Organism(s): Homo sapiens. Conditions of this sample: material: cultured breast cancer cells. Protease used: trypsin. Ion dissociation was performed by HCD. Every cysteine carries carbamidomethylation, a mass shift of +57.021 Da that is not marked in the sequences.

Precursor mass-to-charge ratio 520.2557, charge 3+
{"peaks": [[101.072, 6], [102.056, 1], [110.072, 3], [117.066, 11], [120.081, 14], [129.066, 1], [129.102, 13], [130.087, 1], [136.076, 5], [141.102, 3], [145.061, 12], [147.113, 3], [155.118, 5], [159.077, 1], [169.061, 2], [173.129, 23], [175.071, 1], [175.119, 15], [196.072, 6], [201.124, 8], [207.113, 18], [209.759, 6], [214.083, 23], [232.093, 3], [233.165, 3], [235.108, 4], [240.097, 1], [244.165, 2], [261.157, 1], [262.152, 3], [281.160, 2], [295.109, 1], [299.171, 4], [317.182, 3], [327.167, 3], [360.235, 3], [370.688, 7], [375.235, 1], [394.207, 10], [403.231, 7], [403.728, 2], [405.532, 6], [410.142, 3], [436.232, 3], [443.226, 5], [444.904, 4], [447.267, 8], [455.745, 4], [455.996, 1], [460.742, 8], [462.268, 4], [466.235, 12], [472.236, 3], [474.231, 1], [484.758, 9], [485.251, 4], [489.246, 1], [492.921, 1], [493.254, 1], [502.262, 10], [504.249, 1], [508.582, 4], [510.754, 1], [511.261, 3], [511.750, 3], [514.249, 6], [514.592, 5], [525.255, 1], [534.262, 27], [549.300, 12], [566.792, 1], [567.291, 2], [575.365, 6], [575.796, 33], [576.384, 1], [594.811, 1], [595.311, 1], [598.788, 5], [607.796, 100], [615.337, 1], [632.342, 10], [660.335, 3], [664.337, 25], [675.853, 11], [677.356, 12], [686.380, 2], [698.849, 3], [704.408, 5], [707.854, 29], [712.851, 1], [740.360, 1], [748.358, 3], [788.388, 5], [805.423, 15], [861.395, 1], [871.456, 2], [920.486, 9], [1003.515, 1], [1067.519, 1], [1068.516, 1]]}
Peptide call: GSSLFM[+15.9949]DTEKSGKR
Posterior probability: 99%
Mods: oxidation on M6
Chemical formula: C64H107N19O24S
Calculated mass: 1557.7457 Da
Mass error: -0.3 ppm
Explained intensity: 64%
Precursor neutral mass: 1557.745 Da
Order not fixed by the main ion series: G1-S2, G12-K13
Ion assignments: {"102.06": "imm(E)", "117.07": "a2", "120.08": "imm(F)", "145.06": "b2", "173.13": "int. SL-CO", "175.07": "int. SS", "175.12": "y1", "201.12": "int. SL", "214.08": "b3-H2O", "232.09": "b3", "295.11": "int. FM[+15.9949]", "327.17": "b4-H2O", "360.24": "y3", "403.23": "y7++", "410.14": "int. FM[+15.9949]D", "443.23": "y11+++", "447.27": "y4", "460.74": "y8++", "472.24": "y12+++", "474.23": "b5-H2O", "502.26": "y9-CH4SO++", "514.25": "prec-H2O+++", "525.26": "y9-H2O++", "534.26": "y9++", "575.37": "y5", "575.80": "y10-CH4SO++", "598.79": "y10-H2O++", "607.80": "y10++", "632.34": "y11-CH4SO++", "664.34": "y11++", "675.85": "y12-CH4SO++", "698.85": "y12-H2O++", "704.41": "y6", "707.85": "y12++", "920.49": "y8", "1003.52": "y9-CH4SO", "1067.52": "y9", "1068.52": "y9 M+1"}